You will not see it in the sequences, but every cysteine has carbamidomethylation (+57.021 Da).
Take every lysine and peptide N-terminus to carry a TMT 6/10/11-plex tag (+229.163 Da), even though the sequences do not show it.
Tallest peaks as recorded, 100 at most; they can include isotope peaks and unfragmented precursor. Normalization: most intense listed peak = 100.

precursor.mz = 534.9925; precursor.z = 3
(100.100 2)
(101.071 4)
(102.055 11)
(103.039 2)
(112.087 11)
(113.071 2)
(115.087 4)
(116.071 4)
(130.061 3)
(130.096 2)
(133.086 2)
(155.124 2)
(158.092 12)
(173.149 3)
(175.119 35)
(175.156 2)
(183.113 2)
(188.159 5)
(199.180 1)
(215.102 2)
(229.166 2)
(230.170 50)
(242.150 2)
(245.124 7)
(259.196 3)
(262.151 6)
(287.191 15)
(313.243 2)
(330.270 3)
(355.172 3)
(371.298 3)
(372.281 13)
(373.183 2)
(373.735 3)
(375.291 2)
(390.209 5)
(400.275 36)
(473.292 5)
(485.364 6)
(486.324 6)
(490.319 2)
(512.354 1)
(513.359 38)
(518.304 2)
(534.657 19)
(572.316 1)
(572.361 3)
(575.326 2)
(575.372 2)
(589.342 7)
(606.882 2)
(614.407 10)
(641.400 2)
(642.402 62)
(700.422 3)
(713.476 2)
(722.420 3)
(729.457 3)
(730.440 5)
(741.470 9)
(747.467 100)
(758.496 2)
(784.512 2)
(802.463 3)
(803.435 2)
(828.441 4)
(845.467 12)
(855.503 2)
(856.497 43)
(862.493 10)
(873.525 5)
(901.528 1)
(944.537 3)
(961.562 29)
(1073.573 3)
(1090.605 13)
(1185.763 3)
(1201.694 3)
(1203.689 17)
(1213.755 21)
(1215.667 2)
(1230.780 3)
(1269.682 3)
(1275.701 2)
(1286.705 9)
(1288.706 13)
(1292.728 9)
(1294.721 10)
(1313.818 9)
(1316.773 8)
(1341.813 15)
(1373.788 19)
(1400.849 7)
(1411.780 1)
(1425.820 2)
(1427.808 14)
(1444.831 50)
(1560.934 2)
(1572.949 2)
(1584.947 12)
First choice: GLLEVDKQSR 0.99
Modifications: only the fixed ones | Formula: C64[13C]8H125N17[15N]2O21 | Monoisotopic mass: 1601.9507 Da | Error: +3.1 ppm | Matched intensity: 70% | Bond coverage: 9 of 9 | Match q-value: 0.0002 | Observed mass: 1601.956 Da | Stretches of unproven order: none
Marked peaks:
101.071 Imm-Q
102.055 Imm-E
112.087 Imm-R-NH3
158.092 y1-NH3
175.119 y1
215.102 int. VD
230.170 whole tag
245.124 y2-NH3
259.196 a1
262.151 y2
287.191 b1
372.281 a2
373.183 y3-NH3
390.209 y3
400.275 b2
473.292 int. DK
485.364 a3
486.324 int. KQ
513.359 b3
572.361 int. VDK
614.407 a4
642.402 b4
700.422 int. VDKQ
713.476 a5
729.457 y4-H2O
730.440 y4-NH3
741.470 b5
747.467 y4
845.467 y5-NH3
856.497 b6
862.493 y5
944.537 y6-NH3
961.562 y6
1073.573 y7-NH3
1090.605 y7
1185.763 a7
1203.689 y8
1213.755 b7
1313.818 a8
1316.773 y9
1341.813 b8

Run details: The specimen is from Staphylococcus aureus. Sample details: tmt mix: ticagrelor doses and temperatures (2D thermal proteome profiling). The protease here was trypsin. The mass spectrometer used for acquisition was Q Exactive.